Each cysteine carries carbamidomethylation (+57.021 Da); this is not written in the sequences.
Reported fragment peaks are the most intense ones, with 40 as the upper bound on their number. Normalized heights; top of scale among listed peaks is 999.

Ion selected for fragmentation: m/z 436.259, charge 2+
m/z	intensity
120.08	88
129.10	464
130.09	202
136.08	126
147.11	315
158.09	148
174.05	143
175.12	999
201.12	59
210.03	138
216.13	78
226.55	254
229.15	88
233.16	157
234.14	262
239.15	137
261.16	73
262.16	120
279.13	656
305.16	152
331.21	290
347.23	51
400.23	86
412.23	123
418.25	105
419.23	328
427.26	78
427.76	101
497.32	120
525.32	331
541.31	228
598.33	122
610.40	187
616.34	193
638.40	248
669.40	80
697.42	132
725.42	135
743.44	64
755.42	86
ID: VRGLDGVR
Confidence: 95%
Close rivals: none found
Modified residues: none; Elemental formula: C36H66N14O11; Calculated monoisotopic mass: 870.5035 Da; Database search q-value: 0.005; Protein's organism: Fervidobacterium pennivorans; Order not fixed by the main ion series: V1-R2, G3-D5
Fragment matches: y(1)-17 158.09, y(1) 175.12, b(2)-17 239.15, b(5)-18^2 262.16, y(3) 331.21, b(5) 541.31, b(6) 598.33, y(6) 616.34, y(7)-17 755.42

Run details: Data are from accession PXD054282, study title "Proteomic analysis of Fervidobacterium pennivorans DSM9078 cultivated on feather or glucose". The biological material was derived from Fervidobacterium pennivorans DSM 9078. Experimental condition: strain: DSM 9078; genome: CP003260. Protease used: trypsin. The instrument in this experiment was Orbitrap Exploris 480.